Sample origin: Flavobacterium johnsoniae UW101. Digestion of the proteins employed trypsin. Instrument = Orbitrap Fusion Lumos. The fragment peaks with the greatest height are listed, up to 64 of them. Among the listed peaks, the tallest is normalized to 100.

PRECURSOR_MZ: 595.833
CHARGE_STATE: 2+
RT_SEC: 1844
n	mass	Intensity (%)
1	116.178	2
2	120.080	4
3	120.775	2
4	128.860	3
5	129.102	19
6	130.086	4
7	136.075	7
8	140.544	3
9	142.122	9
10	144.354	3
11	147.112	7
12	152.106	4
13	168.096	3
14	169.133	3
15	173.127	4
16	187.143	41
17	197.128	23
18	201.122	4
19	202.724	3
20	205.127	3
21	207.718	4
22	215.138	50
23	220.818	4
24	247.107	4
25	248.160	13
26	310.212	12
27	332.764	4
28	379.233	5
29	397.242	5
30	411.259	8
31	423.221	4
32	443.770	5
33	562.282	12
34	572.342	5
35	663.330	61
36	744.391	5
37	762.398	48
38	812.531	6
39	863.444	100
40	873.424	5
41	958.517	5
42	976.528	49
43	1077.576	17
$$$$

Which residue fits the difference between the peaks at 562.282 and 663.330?
The spacing comes out at 101.048. That corresponds to threonine (T), residue mass 101.048.

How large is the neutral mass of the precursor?
By the relation M = (m/z − 1.00728) × 2, M is 1189.651 Da.

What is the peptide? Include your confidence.
1. LTITVTNAETK [99%]

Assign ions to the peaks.
| m/z | ion |
|---|---|
| 129.102 | y1-H2O |
| 130.086 | y1-NH3 |
| 147.112 | y1 |
| 173.127 | internal-TV-CO |
| 187.143 | a2 |
| 197.128 | b2-H2O |
| 201.122 | internal-TV |
| 215.138 | b2 |
| 248.160 | y2 |
| 310.212 | b3-H2O |
| 411.259 | b4-H2O |
| 423.221 | y8-H2O^2+ |
| 562.282 | y5 |
| 663.330 | y6 |
| 744.391 | y7-H2O |
| 762.398 | y7 |
| 863.444 | y8 |
| 958.517 | y9-H2O |
| 976.528 | y9 |
| 1077.576 | y10 |

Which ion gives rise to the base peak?
m/z 863.444 is due to y8, that is, the last 8 residues (TVTNAETK), charge 1+.

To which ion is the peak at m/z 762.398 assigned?
That's y7 at m/z 762.398, in other words the last 7 residues (VTNAETK), charge 1+.

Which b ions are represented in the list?
b2.